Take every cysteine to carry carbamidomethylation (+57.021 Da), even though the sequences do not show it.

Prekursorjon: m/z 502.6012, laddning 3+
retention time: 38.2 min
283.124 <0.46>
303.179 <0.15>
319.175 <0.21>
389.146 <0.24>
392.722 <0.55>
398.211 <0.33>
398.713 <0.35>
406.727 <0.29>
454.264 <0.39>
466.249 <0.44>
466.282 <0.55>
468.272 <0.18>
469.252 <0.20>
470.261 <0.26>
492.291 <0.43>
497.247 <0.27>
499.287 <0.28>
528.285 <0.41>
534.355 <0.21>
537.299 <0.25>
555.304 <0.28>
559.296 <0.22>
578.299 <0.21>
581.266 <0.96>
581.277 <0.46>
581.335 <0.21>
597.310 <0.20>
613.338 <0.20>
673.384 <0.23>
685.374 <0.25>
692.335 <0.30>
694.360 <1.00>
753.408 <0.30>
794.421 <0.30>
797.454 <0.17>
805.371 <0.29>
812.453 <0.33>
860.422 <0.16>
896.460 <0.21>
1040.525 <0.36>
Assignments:
  303.179 y2 +QR
  466.249 y3 +Y
  581.266 y4 +D
  694.360 y5 +L
  1040.525 y8 +FAQ
  466.282 b4
  613.338 b5 +F
  812.453 b7 +AQ
  406.727 b7^2
  805.371 y6-NH3
  794.421 b7-H2O
  398.211 b7-NH3^2
  454.264 b8-H2O^2
  753.408 p^2
Candidate peptides: {"SKLHFAQLDYQR": "99%"}
Modifications: none
Formula: C68H104N20O19
Monoisotopic mass: 1504.7787 Da
Bond coverage: 6 of 11
Taxon: Flavobacterium johnsoniae
Observed mass: 1504.782 Da
Residues the ladder does not order: S1-H4, A6-Q7, Q11-R12

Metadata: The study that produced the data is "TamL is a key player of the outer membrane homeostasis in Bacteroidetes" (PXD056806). Taxon: Flavobacterium johnsoniae. Sample details: medium: CYE medium. Enzyme used for proteolysis: trypsin. Mass spectrometer used: timsTOF Pro.